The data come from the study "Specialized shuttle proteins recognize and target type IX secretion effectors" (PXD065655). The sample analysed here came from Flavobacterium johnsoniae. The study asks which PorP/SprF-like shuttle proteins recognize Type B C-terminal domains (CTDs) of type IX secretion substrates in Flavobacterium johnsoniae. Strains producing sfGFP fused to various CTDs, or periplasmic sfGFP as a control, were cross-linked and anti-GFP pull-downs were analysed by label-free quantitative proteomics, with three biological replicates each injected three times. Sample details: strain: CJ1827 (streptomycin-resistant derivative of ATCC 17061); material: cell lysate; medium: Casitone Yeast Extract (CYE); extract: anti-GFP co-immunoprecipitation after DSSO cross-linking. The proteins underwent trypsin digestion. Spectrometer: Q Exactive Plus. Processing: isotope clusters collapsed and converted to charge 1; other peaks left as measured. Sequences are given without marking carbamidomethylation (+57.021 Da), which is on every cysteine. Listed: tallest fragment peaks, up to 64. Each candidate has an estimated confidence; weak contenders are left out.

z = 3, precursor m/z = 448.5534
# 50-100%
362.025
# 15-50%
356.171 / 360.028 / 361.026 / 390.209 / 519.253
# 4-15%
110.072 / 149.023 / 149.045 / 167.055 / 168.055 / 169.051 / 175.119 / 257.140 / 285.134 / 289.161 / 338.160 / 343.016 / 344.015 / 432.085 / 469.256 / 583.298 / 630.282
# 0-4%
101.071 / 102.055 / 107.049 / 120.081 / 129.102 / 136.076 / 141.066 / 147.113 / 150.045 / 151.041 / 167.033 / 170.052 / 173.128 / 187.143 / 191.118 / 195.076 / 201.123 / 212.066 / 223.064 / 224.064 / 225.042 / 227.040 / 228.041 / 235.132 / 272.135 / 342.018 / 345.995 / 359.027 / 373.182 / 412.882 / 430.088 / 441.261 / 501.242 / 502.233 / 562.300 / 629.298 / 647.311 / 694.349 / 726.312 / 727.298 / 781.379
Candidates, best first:
- HFALNNQETNR | 0.99
Modified residues: none
Elemental formula: C56H86N20O19
Calculated mass: 1342.6378 Da
Precursor error: +0.4 ppm
Matched intensity: 33%
Bonds covered: 9 of 10
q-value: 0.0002
Precursor neutral mass: 1342.638 Da
Fragment matches: 175.12 = y1, 289.16 = y2, 390.21 = y3, 519.25 = y4, 647.31 = y5, 285.13 = b2, 356.17 = b3, 469.26 = b4, 235.13 = b4²⁺, 583.30 = b5, 272.14 = y2-NH3, 373.18 = y3-NH3, 501.24 = y4-H2O, 629.30 = y5-H2O, 630.28 = y5-NH3, 338.16 = b3-H2O, 257.14 = a2, 441.26 = a4, 101.07 = Imm-Q, 102.06 = Imm-E, 110.07 = Imm-H, 120.08 = Imm-F